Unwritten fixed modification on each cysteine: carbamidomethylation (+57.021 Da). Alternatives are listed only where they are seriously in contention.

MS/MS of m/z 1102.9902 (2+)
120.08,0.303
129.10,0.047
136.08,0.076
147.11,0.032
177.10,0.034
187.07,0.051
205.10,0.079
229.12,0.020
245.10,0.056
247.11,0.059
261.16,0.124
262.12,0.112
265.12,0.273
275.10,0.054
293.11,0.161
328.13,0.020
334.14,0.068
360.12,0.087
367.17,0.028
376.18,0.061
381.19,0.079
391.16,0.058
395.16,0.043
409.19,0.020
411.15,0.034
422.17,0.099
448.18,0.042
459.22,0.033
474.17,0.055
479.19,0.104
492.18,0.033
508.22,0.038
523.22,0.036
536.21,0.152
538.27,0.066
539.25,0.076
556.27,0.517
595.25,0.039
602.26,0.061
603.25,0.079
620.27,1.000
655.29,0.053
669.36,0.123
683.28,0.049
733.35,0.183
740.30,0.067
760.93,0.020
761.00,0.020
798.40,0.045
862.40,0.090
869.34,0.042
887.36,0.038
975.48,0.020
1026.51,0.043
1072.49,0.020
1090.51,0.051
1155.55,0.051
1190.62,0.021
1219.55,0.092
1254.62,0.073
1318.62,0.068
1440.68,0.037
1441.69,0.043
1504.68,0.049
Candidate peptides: {"EYFGGFGEVES(+27.99)IELPM(+15.99)DNK": "90%"}
Chemical formula: C98H141N21O35S
Calculated mass: 2203.9620 Da
Bonds covered: 13 of 18
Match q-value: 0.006
Species: Homo sapiens
Order taken from the database: E1-Y2, F3-F6, G7-E8
Interpreted peaks: y1 147.11, y2 261.16, y3 376.18, y4 523.22, y5 620.27, y6 733.35, y7 862.40, y8 975.48, y9 1090.51, y10 1219.55, y11 1318.62, y13 1504.68, b2 293.11, b8 887.36, y1-H2O 129.10, y4-CH4SO 459.22, y5-CH4SO 556.27, y5-H2O 602.26, y5-NH3 603.25, y6-CH4SO 669.36, y7-CH4SO 798.40, y9-CH4SO 1026.51, y9-H2O 1072.49, y10-CH4SO 1155.55, y11-CH4SO 1254.62, y13-CH4SO 1440.68, b2-H2O 275.10, b3-H2O 422.17, b4-H2O 479.19, b5-H2O 536.21, b6-H2O 683.28, b7-H2O 740.30, b8-H2O 869.34, a2 265.12, FG-CO internal 177.10, GE internal 187.07, FG internal 205.10, EV internal 229.12, PM(+15.99) internal 245.10, FGG internal 262.12, FGE internal 334.14, PM(+15.99)D internal 360.12, GFGE internal 391.16, FGGF internal 409.19, PM(+15.99)DN internal 474.17, imm(F) 120.08, imm(Y) 136.08, y13-CH4SO isotope 1441.69

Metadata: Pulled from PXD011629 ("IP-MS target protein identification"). Experimental condition: material: SDS-PAGE gel band of immunoprecipitate; treatment: immunoprecipitation with monoclonal antibody; extract: antibody pull-down, in-gel digest. The peptides result from digestion with trypsin. Fragmentation was done with HCD.